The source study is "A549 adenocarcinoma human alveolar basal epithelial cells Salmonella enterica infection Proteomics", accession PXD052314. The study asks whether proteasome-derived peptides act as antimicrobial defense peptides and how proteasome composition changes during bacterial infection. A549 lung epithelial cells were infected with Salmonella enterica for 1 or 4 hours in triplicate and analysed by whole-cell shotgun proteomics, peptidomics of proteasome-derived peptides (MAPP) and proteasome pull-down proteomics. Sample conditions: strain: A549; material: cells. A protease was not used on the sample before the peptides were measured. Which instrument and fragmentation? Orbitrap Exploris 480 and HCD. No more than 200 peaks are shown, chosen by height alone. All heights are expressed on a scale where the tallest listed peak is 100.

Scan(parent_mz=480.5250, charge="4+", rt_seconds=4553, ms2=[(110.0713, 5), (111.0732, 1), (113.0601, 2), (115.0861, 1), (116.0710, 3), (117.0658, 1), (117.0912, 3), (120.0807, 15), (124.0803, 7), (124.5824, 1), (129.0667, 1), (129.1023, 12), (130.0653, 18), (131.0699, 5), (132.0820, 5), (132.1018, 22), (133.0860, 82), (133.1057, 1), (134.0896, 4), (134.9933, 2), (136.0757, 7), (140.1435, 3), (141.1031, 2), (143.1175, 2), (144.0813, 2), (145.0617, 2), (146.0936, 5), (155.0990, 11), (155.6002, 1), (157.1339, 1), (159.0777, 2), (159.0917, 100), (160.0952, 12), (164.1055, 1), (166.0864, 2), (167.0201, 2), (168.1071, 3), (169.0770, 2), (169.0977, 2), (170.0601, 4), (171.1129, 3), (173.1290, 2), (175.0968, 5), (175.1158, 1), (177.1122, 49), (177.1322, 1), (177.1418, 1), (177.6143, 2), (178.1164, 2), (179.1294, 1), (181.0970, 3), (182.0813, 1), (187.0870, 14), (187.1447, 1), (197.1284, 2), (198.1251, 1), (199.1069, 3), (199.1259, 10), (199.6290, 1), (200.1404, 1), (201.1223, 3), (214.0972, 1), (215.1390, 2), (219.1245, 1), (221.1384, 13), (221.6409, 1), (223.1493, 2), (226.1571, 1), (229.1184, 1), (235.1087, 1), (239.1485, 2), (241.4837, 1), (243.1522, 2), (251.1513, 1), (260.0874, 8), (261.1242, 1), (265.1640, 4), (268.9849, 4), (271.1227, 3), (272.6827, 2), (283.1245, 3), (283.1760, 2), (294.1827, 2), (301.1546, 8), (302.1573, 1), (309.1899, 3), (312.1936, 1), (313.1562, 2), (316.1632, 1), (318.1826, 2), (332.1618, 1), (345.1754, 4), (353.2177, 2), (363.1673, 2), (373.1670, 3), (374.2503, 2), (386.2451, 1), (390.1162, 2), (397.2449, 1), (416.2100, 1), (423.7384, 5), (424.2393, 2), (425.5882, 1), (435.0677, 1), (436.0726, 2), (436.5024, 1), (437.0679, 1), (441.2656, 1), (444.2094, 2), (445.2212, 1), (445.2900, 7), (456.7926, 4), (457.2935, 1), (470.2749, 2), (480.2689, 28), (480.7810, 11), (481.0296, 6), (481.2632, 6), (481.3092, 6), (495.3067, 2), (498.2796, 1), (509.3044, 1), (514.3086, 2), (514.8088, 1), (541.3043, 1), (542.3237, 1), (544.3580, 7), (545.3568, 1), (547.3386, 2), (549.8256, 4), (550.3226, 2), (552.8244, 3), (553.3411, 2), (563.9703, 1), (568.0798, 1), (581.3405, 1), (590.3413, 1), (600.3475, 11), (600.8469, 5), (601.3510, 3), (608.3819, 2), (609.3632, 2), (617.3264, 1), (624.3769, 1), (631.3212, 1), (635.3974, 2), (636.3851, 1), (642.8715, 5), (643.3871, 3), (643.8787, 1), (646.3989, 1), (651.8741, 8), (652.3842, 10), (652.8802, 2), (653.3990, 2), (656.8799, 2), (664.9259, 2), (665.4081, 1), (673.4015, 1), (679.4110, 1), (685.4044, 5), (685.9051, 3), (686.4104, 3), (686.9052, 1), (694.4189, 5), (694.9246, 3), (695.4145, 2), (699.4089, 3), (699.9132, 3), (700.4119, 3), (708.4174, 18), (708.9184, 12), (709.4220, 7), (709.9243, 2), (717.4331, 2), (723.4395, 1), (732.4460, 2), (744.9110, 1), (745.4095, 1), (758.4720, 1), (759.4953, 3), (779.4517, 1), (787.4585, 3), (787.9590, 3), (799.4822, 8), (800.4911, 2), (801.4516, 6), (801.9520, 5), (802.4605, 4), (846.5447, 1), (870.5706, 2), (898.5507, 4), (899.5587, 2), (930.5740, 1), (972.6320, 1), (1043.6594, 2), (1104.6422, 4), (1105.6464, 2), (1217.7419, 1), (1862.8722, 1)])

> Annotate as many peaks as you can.
132.1018,y1 +L
318.1826,y2 +W
145.0617,b2 +SG
260.0874,b3 +D
444.2094,b5 +LA
1104.6422,b10
552.8244,b10 2+
651.8741,b12 2+ +PT
708.4174,b13 2+ +I
801.4516,b14 2+ +W
642.8715,b12-H2O 2+
699.4089,b13-H2O 2+
117.0658,a2
294.1827,internal PTI-H2O
312.1936,internal PTI
136.0757,imm Y
159.0917,imm W
133.1057,y1 13C
160.0952,imm W 13C
699.9132,b13-H2O 2+ 13C
700.4119,b13-H2O 2+ 13C2
708.9184,b13 2+ 13C
709.4220,b13 2+ 13C2
709.9243,b13 2+ 13C3
801.9520,b14 2+ 13C
802.4605,b14 2+ 13C2
1105.6464,b10 13C

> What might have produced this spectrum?
SGDLAKKKIYPTIWWL
Confidence: 99%

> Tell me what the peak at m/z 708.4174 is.
The peak at m/z 708.4174 is assigned to b13 2+, which represents the first 13 residues (SGDLAKKKIYPTI), charge 2+.

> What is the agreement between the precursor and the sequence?
Expected m/z 480.5252; deviation -0.4 ppm.

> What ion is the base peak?
mz=159.0917; ion=imm W; description=the immonium ion of tryptophan

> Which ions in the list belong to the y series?
y1 and y2.